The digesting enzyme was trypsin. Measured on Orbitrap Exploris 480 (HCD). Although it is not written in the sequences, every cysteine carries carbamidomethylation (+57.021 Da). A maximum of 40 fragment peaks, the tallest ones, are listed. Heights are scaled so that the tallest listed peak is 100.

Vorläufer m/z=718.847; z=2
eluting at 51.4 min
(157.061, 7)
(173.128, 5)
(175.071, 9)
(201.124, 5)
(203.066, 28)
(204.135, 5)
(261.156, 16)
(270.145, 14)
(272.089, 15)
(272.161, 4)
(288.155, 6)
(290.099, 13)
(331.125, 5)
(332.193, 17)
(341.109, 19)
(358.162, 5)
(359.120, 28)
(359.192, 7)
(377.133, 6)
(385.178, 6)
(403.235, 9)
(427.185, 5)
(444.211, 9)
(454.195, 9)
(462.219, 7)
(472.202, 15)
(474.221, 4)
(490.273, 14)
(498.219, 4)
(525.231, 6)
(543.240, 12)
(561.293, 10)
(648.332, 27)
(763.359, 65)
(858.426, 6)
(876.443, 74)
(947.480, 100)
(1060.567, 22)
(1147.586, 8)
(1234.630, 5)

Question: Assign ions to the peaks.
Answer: 173.128 = internal SL-CO, 175.071 = a2, 201.124 = internal SL, 203.066 = b2, 204.135 = y2, 261.156 = y3, 270.145 = internal SSL-H2O, 272.089 = b3-H2O, 272.161 = internal SLA, 288.155 = internal SSL, 290.099 = b3, 332.193 = y4, 359.120 = b4-H2O, 359.192 = internal SSLA, 377.133 = b4, 403.235 = y5, 472.202 = b5-H2O, 543.240 = b6-H2O, 648.332 = y8, 763.359 = y9, 858.426 = y10-H2O, 876.443 = y10, 947.480 = y11, 1060.567 = y12, 1147.586 = y13, 1234.630 = y14

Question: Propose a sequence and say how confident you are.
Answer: SDSSLALDSASAAGGK
Est. probability: 99%

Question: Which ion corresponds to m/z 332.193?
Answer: The annotation at m/z 332.193 is y4, which stands for the last 4 residues (AGGK), charge 1+.

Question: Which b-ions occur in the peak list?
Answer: b2, b3 and b4.

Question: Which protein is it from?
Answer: Tectonic domain-containing protein (RvY_12635-1, A0A1D1VM63, Ramazzottius varieornatus), residues 213 to 228.